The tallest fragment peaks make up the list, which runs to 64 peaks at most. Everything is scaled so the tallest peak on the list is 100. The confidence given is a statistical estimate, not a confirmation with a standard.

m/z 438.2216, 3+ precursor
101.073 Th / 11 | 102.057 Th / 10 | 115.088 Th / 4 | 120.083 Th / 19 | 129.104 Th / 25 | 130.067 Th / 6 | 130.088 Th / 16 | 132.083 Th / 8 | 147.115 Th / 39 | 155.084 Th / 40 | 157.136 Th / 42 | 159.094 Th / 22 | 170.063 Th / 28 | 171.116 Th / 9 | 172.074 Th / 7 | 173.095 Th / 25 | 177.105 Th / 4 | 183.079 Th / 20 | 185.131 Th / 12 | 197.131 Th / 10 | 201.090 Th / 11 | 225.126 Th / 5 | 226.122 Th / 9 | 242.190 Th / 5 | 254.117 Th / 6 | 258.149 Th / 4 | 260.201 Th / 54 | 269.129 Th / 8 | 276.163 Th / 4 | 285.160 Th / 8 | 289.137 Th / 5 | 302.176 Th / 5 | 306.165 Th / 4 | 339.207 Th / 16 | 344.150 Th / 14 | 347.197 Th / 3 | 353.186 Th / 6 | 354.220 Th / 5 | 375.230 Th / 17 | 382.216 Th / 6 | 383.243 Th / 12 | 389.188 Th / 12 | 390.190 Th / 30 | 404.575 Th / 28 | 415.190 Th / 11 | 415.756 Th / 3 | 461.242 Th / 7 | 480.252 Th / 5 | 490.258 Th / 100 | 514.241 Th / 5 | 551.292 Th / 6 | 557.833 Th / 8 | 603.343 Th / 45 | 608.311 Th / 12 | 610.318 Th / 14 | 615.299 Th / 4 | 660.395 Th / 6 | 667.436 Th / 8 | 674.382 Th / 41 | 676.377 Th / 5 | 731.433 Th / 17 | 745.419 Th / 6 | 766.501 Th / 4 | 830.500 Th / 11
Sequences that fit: {"NRNETFAGFEK": 0.90}
Bond coverage: 4 of 10
Protein match: Ribonucleoside-diphosphate reductase (CNY62_10775, A0A1D2L5W9)
Species: Brochothrix thermosphacta
Order not shown by the fragments: N1-E4, T5-F6, G8-E10
Marked peaks:
y1 147.115
imm(F) 120.083
y1-NH3 130.088
y5 551.292
y2-NH3^2+ 130.067
y4 480.252
b4 514.241
y2-H2O 258.149

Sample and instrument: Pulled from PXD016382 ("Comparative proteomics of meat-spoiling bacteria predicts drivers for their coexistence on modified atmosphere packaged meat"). Sample conditions: material: bacterial cells; medium: meat simulation medium; time: exponential growth phase. Protease for the digest: trypsin. Peptides were fragmented with HCD and the spectra were recorded on Q Exactive HF-X.